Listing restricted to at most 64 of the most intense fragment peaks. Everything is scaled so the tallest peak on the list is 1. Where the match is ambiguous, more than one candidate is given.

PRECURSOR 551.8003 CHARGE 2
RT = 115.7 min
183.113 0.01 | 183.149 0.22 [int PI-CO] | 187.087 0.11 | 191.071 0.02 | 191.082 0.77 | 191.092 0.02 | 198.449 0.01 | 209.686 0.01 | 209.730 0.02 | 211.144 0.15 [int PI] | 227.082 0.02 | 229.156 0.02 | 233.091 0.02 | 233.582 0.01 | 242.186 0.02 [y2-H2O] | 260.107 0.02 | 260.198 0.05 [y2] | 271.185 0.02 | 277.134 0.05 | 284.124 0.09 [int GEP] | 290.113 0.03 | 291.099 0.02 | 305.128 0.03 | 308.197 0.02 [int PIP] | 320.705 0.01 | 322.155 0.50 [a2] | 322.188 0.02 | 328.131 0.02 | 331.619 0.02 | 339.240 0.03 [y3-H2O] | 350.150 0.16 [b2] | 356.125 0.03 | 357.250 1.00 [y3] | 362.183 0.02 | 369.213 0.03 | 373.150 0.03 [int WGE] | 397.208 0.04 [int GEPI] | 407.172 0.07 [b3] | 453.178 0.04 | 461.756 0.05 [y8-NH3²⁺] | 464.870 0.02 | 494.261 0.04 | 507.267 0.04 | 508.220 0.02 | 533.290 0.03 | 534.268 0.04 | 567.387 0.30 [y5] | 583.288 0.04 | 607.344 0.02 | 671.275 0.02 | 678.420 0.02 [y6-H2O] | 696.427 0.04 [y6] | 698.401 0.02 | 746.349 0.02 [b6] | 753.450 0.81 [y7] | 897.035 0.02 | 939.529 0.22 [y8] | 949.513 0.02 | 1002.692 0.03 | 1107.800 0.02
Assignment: YWGEPIPIK, probability 99%
Elemental formula: C55H79N11O13
Monoisotopic mass: 1101.5859 Da
Explained intensity: 68%
Backbone bonds with an ion: 6 of 8
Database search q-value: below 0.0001
From protein: Leucine--tRNA ligase (leuS, Q8KBY2)
Location: 426-434
Measured neutral mass: 1101.586 Da
Residues whose order the peaks leave open: P5-I6, I8-K9

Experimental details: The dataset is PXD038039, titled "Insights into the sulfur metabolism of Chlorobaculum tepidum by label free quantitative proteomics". The sample derives from Chlorobaculum tepidum TLS. Experimental condition: material: whole cell lysate; time: 40 hours post incubation. The digest was prepared with trypsin. Fragment ions were generated by HCD.